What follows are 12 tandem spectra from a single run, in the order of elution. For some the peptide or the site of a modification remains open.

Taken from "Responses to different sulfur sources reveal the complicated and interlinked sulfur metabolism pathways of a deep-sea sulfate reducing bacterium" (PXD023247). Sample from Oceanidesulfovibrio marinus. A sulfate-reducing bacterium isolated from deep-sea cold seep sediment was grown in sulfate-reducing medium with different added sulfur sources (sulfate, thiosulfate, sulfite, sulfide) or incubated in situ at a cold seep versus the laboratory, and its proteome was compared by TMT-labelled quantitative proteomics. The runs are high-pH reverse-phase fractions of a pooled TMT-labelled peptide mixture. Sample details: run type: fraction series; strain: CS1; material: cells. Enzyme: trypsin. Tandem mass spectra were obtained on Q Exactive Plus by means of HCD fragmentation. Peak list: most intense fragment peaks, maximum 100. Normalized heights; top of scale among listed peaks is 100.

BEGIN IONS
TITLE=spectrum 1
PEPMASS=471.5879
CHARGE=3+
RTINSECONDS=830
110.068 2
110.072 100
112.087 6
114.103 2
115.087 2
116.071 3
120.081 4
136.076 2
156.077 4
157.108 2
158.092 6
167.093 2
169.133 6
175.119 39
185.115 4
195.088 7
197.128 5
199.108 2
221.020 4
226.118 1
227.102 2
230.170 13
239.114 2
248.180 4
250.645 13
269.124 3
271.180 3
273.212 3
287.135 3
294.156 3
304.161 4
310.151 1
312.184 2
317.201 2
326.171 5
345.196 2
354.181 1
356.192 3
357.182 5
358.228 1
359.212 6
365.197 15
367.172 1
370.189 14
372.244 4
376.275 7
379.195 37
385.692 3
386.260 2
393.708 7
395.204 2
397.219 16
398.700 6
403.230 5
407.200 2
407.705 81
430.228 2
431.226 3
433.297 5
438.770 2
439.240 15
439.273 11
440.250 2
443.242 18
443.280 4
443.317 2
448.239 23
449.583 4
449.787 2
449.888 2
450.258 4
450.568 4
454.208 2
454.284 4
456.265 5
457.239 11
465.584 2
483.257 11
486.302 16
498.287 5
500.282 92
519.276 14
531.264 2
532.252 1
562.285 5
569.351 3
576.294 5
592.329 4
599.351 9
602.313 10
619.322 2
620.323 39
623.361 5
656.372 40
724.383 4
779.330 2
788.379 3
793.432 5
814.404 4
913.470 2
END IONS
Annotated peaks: y1 +R at 175.119, y2 +E at 304.161, y3 +V at 403.230, y4 +P at 500.282, y4++ at 250.645, y5 +V at 599.351, y6 +G at 656.372, y7 +H at 793.432, y7++ at 397.219, y9++ +AT at 483.257, b1 +[TMT6plex]-W[Dioxidation] at 448.239, b2 +A at 519.276, b3 +T at 620.323, b4++ +H at 379.195, b5 +G at 814.404, b5++ at 407.705, b6 +V at 913.470, b6++ at 457.239, y1-H2O at 157.108, y1-NH3 at 158.092, y2-NH3 at 287.135, b3-H2O at 602.313, b4-H2O++ at 370.189, b5-H2O++ at 398.700, a3 at 592.329, precursor-H2O+++ at 465.584, internal HG-CO at 167.093, internal VP-CO at 169.133, internal HG at 195.088, internal VP at 197.128, internal TH at 239.114, internal HGV at 294.156, internal ATH at 310.151, internal PVE at 326.171, internal ATHG at 367.172, internal THGV at 395.204, immonium H at 110.072, immonium R-NH3 at 112.087, cleaved tag at 230.170
Putative peptide: [TMT6plex]-W[Dioxidation]ATHGVPVER
How sure: strong
Molecular formula: C60[13C]4H98N17[15N]O18; Protein's organism: Oceanidesulfovibrio marinus

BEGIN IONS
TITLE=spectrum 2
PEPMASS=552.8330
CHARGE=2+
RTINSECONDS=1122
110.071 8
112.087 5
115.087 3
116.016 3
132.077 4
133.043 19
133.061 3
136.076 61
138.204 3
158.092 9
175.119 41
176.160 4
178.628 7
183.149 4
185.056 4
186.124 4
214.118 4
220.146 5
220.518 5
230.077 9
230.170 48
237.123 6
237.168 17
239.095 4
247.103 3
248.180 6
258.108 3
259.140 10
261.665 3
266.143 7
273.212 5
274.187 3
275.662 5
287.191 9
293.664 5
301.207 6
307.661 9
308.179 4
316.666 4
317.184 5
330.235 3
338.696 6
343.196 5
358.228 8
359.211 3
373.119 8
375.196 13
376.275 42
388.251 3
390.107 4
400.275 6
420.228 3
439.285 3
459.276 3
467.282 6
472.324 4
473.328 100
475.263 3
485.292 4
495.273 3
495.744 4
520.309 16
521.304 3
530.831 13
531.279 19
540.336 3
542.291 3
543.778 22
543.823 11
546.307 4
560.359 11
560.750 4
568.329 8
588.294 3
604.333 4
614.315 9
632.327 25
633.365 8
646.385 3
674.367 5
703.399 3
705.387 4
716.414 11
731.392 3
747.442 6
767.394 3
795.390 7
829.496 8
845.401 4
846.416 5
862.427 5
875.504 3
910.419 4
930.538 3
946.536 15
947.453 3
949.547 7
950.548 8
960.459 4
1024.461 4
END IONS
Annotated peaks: y1 +R at 175.119, y6 at 646.385, y7 +T at 747.442, b1 +[TMT6plex]-Q at 358.228, b2 +T at 459.276, b3 +S at 546.307, b5 +IG at 716.414, b6 +I at 829.496, b7 +T at 930.538, y1-NH3 at 158.092, y2-NH3 at 259.140, a1 at 330.235, precursor-H2O++ at 543.823, immonium R-NH3 at 112.087, cleaved tag at 230.170
Putative peptide: [TMT6plex]-QTSIGITR
How sure: moderate

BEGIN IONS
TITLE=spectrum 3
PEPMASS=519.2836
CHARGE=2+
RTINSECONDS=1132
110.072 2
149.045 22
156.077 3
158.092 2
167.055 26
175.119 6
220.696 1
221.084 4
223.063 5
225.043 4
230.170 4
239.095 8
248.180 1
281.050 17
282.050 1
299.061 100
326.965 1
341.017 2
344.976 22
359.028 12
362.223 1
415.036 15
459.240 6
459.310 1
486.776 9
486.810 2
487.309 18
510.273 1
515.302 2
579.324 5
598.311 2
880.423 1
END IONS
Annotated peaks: y1 +R at 175.119, y5 at 579.324, b2 +[TMT6plex]-NN[Deamidated] at 459.240, y1-NH3 at 158.092, precursor-H2O++ at 510.273, cleaved tag at 230.170
Putative peptide: [TMT6plex]-NN[Deamidated]FGTVR
How sure: very weak

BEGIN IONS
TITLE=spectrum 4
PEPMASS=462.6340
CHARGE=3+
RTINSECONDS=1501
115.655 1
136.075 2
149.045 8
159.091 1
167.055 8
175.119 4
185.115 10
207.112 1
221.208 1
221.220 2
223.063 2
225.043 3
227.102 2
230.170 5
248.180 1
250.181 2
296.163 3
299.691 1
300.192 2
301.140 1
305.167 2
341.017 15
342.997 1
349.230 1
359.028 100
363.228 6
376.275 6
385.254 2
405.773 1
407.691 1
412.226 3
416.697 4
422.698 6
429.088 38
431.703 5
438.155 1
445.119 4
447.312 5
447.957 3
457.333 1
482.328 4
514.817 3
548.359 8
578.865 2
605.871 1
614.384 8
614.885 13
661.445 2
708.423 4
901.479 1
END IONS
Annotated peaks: y1 +K[TMT6plex] at 376.275, y2 +A at 447.312, y3 +T at 548.359, y4 +I at 661.445, b2++ +[TMT6plex]-LR at 250.181, b4++ +PE at 363.228, b2-NH3 at 482.328, b4-NH3 at 708.423, cleaved tag at 230.170
Putative peptide: [TMT6plex]-LRPEITAK[TMT6plex]
How sure: strong
Molecular formula: C57[13C]8H114N14[15N]2O16; Protein's organism: Oceanidesulfovibrio marinus

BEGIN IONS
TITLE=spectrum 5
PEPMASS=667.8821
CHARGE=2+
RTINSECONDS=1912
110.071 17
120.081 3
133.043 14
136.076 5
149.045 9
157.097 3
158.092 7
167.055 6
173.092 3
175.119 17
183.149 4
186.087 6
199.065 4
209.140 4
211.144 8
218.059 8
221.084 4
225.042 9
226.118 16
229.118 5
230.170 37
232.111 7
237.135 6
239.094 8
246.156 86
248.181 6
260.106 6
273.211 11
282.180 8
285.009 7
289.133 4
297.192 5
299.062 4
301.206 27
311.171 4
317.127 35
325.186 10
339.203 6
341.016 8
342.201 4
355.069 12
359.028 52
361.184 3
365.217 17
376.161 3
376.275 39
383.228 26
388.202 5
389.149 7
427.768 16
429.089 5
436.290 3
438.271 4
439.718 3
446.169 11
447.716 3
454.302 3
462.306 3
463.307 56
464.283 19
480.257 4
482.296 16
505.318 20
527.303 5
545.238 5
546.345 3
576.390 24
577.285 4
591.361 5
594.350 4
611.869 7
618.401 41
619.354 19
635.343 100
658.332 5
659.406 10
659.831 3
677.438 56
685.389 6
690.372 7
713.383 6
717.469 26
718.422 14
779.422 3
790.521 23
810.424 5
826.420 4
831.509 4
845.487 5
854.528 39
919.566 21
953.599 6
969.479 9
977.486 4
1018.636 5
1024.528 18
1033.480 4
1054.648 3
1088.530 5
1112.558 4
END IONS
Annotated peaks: y1 +K[TMT6plex] at 376.275, y2 +S at 463.307, y3 +I at 576.390, y4 +T at 677.438, y5 +I at 790.521, y6 +E at 919.566, y7 +V at 1018.636, b2 +VG at 157.097, b3 +C[Carbamidomethyl] at 317.127, b5 +VE at 545.238, a3 at 289.133, internal VEI at 342.201, internal C[Carbamidomethyl]VE at 389.149, internal GC[Carbamidomethyl]VE at 446.169, immonium C(cam) at 133.043, cleaved tag at 230.170
Putative peptide: VGC[Carbamidomethyl]VEITISK[TMT6plex]
How sure: very strong
Molecular formula: C55[13C]4H104N13[15N]O18S; Protein's organism: Oceanidesulfovibrio marinus

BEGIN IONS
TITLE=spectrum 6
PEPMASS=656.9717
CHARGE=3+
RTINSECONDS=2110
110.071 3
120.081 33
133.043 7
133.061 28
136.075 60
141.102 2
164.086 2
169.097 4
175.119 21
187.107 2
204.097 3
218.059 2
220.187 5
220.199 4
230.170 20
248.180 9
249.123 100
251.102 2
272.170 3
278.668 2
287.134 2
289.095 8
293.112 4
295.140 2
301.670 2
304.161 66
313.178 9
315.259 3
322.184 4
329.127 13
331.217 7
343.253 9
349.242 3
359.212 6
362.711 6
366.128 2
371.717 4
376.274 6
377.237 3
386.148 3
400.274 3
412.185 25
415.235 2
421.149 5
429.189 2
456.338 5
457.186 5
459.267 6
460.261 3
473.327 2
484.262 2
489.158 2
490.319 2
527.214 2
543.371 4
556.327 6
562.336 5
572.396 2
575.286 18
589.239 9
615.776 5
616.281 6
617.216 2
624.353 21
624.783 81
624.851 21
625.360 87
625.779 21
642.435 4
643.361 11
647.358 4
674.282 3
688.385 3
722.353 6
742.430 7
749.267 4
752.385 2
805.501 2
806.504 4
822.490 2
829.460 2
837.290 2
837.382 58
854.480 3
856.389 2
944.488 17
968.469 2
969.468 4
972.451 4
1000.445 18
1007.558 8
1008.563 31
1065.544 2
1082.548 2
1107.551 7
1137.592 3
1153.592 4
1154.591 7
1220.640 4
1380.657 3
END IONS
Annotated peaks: y1 +N at 133.061, y2 +A at 204.097, y4 +C[Carbamidomethyl]G at 421.149, y6 +PA at 589.239, y7 +C[Carbamidomethyl] at 749.267, b1 +[TMT6plex]-T at 331.217, b3 +PQ at 556.327, b4 +S at 643.361, b5 +V at 742.430, b6 +S at 829.460, b7 +D at 944.488, b8 +Y at 1107.551, b9 +I at 1220.640, b10 +C[Carbamidomethyl] at 1380.657, a2 at 400.274, internal AC[Carbamidomethyl]G at 289.095, internal C[Carbamidomethyl]PA at 329.127, internal SDY at 366.128, internal PAC[Carbamidomethyl]G at 386.148, internal PAC[Carbamidomethyl]GA at 457.186, internal C[Carbamidomethyl]PAC[Carbamidomethyl] at 489.158, immonium C(cam) at 133.043, immonium Y at 136.075, cleaved tag at 230.170
Putative peptide: [TMT6plex]-TPQSVSDYIC[Carbamidomethyl]PAC[Carbamidomethyl]GAN
How sure: very strong
Molecular formula: C79[13C]4H130N21[15N]O29S2

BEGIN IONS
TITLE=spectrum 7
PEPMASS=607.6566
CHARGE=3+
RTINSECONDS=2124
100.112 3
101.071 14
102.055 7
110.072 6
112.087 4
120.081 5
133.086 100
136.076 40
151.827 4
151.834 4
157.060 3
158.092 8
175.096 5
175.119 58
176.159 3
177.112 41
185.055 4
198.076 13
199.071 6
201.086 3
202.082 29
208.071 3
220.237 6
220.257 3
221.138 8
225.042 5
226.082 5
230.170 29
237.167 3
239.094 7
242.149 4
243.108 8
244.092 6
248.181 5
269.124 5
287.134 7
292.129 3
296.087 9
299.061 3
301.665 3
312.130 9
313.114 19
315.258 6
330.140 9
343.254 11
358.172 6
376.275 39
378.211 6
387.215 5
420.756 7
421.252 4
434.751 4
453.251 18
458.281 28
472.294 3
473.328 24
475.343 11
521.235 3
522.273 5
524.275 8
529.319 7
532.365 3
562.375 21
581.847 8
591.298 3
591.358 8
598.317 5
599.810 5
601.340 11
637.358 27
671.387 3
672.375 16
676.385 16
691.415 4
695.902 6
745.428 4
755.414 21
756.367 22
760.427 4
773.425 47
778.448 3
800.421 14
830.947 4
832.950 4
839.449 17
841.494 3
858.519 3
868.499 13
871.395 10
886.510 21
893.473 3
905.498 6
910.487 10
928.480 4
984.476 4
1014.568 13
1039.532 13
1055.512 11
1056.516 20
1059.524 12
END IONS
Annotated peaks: y1 +K[TMT6plex] at 376.275, y2 +V at 475.343, y3 +S at 562.375, y4 +E at 691.415, y5 +S at 778.448, y6 +D at 893.473, b2 +[TMT6plex]-YM at 524.275, b3 +L at 637.358, b4 +Y at 800.421, b5 +Q at 928.480, immonium Q at 101.071, immonium E at 102.055, immonium Y at 136.076, cleaved tag at 230.170
Putative peptide: [TMT6plex]-YMLYQDSESVK[TMT6plex]
How sure: very strong
Molecular formula: C76[13C]8H131N15[15N]2O25S

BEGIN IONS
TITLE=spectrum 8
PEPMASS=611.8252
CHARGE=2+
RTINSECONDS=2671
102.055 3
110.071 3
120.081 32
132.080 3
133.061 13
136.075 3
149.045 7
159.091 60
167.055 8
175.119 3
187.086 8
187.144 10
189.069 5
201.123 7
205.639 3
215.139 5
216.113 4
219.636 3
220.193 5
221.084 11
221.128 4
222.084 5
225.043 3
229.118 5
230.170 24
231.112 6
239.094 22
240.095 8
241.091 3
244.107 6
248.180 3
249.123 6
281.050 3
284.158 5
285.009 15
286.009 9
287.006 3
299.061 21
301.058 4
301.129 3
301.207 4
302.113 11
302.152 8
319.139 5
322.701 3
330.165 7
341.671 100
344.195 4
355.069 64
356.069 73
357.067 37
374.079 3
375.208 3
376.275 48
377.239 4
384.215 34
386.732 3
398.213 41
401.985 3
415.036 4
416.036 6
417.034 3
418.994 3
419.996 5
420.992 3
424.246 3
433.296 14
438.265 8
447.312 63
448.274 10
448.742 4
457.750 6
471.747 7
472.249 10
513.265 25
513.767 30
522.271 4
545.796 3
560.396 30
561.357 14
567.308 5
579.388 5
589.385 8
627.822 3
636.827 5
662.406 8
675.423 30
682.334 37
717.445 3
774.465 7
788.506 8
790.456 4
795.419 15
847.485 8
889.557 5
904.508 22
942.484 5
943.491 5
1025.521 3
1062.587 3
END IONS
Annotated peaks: y1 +N at 133.061, y2 +W at 319.139, b1 +[TMT6plex]-F at 377.239, b2 +A at 448.274, b3 +I at 561.357, b4 +T at 662.406, b5 +Q at 790.456, b6 +G at 847.485, b7 +G at 904.508, y2-H2O at 301.129, y2-NH3 at 302.113, immonium F at 120.081, immonium W at 159.091, cleaved tag at 230.170
Putative peptide: [TMT6plex]-FAITQGGWN
How sure: strong
Molecular formula: C54[13C]4H84N13[15N]O15

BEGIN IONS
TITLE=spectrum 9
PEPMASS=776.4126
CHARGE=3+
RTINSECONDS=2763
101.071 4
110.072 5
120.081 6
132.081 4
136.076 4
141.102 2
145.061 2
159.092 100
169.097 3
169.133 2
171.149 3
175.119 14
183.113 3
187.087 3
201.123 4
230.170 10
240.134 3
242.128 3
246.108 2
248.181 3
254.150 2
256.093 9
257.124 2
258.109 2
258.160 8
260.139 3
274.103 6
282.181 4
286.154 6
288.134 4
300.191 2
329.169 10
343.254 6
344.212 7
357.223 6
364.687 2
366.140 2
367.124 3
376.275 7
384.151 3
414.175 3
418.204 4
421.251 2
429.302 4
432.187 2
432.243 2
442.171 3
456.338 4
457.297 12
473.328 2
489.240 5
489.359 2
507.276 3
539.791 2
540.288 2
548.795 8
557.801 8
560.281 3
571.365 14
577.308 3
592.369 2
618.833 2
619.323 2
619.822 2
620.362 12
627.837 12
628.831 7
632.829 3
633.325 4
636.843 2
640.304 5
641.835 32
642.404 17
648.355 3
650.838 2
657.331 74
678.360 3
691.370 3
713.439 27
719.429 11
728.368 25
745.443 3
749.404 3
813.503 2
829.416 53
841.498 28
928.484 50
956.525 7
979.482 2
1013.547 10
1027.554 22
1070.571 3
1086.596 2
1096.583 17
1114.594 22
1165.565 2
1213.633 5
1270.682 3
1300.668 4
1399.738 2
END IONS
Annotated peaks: y1 +R at 175.119, y4 +GGE at 418.204, y5 +A at 489.240, y6 +A at 560.281, y7 +P at 657.331, y7++ at 329.169, y8 +A at 728.368, y8++ at 364.687, y9 +T at 829.416, y10 +V at 928.484, y11 +V at 1027.554, y12 +W at 1213.633, b1 +[TMT6plex]-I at 343.254, b2 +L at 456.338, b3 +D at 571.365, b4 +A at 642.404, b5 +A at 713.439, b6 +Q at 841.498, b7 +N[Deamidated] at 956.525, b8 +G at 1013.547, b9 +T at 1114.594, b10 +W at 1300.668, b11 +V at 1399.738, y2-H2O at 286.154, y7-NH3 at 640.304, b9-H2O at 1096.583, a6 at 813.503, a9 at 1086.596, internal AP-CO at 141.102, internal AP at 169.097, internal VT-H2O at 183.113, internal VT at 201.123, internal APA at 240.134, internal N[Deamidated]GT-H2O at 256.093, internal AAGG at 257.124, internal DAA at 258.109, internal TW-CO at 260.139, internal N[Deamidated]GT at 274.103, internal VVT-H2O at 282.181, internal TW at 288.134, internal VVT at 300.191, immonium Q at 101.071, immonium W at 159.092, cleaved tag at 230.170
Putative peptide: [TMT6plex]-ILDAAQN[Deamidated]GTWVVTAPAAGGER
How sure: very strong
Molecular formula: C99[13C]4H164N27[15N]O33; Protein's organism: Oceanidesulfovibrio marinus

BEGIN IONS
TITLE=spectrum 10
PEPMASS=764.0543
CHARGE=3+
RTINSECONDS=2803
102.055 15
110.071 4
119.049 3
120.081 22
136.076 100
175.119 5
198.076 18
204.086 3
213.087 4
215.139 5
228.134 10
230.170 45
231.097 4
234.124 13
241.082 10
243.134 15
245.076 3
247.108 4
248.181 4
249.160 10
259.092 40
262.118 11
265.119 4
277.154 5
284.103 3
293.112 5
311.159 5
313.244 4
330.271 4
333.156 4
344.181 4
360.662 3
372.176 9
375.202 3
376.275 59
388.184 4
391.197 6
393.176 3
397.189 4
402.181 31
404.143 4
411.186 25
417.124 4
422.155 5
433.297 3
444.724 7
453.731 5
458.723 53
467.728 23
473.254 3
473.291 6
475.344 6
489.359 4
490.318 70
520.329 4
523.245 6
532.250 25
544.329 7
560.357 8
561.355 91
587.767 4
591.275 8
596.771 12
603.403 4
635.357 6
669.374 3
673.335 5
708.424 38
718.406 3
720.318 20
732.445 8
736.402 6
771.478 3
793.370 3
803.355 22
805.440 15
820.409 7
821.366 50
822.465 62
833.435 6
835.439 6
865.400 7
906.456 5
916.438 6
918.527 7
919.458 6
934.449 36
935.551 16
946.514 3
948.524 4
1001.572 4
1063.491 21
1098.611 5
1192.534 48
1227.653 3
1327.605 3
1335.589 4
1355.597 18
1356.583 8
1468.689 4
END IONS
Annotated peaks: y1 +K[TMT6plex] at 376.275, y2 +N at 490.318, y3 +A at 561.355, y4 +F at 708.424, y5 +N at 822.465, y6 +I at 935.551, y7 +Y at 1098.611, y8 +E at 1227.653, b4 at 591.275, b5 +E at 720.318, b6 +T at 821.366, b7 +I at 934.449, b8 +E at 1063.491, b9 +E at 1192.534, b10 +Y at 1355.597, b11 +I at 1468.689, y2-NH3 at 473.291, y3-NH3 at 544.329, y5-NH3 at 805.440, y6-NH3 at 918.527, b6-H2O at 803.355, b7-H2O at 916.438, a6 at 793.370, a7 at 906.456, a10 at 1327.605, internal ET-H2O at 213.087, internal TI at 215.139, internal IN at 228.134, internal ET at 231.097, internal NF-CO at 234.124, internal EE-H2O at 241.082, internal IE at 243.134, internal YI-CO at 249.160, internal EE at 259.092, internal NF at 262.118, internal EY-CO at 265.119, internal YI at 277.154, internal EY at 293.112, internal NFA at 333.156, internal ETI at 344.181, internal IEE at 372.176, internal INF at 375.202, internal YIN at 391.197, internal EEY-H2O at 404.143, internal EEY at 422.155, immonium E at 102.055, immonium F at 120.081, immonium Y at 136.076, cleaved tag at 230.170
Putative peptide: [TMT6plex]-GSGC[Carbamidomethyl]ETIEEYINFANK[TMT6plex]
How sure: very strong
Molecular formula: C94[13C]8H158N22[15N]2O33S; Protein's organism: Oceanidesulfovibrio marinus

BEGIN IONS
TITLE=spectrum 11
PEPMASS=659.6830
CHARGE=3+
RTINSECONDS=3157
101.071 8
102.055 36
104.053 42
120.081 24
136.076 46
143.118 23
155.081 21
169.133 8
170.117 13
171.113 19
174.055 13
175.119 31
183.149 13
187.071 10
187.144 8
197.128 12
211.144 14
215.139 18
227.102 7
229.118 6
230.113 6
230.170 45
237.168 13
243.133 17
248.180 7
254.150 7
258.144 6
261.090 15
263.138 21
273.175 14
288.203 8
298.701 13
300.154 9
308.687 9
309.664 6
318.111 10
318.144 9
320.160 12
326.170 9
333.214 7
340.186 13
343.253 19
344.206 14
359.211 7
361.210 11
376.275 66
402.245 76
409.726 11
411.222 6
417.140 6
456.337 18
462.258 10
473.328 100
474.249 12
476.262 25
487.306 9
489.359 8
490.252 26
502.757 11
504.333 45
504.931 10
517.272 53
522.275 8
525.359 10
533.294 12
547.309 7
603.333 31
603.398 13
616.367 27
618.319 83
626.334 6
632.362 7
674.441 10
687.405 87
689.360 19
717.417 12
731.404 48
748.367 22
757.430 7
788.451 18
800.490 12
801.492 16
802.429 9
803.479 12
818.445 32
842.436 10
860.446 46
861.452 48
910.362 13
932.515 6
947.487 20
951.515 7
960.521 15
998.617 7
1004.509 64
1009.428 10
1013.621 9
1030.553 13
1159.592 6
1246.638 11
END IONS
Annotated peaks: y1 +R at 175.119, y2 +L at 288.203, y3 +N at 402.245, y4 +N[Deamidated] at 517.272, y5 +T at 618.319, y5++ at 309.664, y6 +I at 731.404, y7 +E at 860.446, y9 +GL at 1030.553, y10 +E at 1159.592, b1 +[TMT6plex]-L at 343.253, b2 +I at 456.337, b3 +C[Carbamidomethyl] at 616.367, b4 +A at 687.405, b5 +M at 818.445, b6 +E at 947.487, b7 +G at 1004.509, b9 +LE at 1246.638, y7-H2O at 842.436, internal EGL at 300.154, internal MEG at 318.111, immonium E at 102.055, immonium M at 104.053, cleaved tag at 230.170, y7 isotope at 861.452
Putative peptide: [TMT6plex]-LIC[Carbamidomethyl]AMEGLEITN[Deamidated]NLR
How sure: very strong
Molecular formula: C81[13C]4H146N21[15N]O27S2; Protein's organism: Oceanidesulfovibrio marinus

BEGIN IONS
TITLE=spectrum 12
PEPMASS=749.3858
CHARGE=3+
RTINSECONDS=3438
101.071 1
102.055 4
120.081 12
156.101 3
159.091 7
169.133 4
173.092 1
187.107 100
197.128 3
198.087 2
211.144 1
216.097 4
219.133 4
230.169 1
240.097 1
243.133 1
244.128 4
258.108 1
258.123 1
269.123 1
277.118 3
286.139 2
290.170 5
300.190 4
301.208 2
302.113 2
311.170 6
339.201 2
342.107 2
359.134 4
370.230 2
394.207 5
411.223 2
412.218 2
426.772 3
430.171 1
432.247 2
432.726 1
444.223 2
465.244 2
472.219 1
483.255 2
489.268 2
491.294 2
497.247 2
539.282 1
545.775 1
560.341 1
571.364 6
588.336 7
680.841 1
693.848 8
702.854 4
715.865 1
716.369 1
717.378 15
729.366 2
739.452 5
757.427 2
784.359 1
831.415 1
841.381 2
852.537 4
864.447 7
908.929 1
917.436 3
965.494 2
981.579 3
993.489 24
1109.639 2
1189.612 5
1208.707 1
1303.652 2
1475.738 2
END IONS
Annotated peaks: y2 +PA at 187.107, y3 +I at 300.190, b1 +[TMT6plex]-A at 301.208, b2 +M at 432.247, b3 +G at 489.268, b4 +V at 588.336, b5 +E at 717.378, b6 +F at 864.447, b7 +E at 993.489, b9 +PV at 1189.612, b10 +N at 1303.652, b12 +TA at 1475.738, a4 at 560.341, a7 at 965.494, internal PV-CO at 169.133, internal TA at 173.092, internal PV at 197.128, internal NT-H2O at 198.087, internal IP at 211.144, internal NT at 216.097, internal AW at 258.123, internal EF at 277.118, internal GVE at 286.139, internal WD at 302.113, internal PVN at 311.170, internal WDG at 359.134, internal PVNT at 412.218, internal AWDG at 430.171, internal WDGI at 472.219, internal PVNTA at 483.255, immonium E at 102.055, immonium F at 120.081, immonium W at 159.091, cleaved tag at 230.169
Putative peptide: [TMT6plex]-AMGVEFEPVNTAWDGIIPA
How sure: very strong
Molecular formula: C100[13C]4H157N22[15N]O30S; Protein's organism: Oceanidesulfovibrio marinus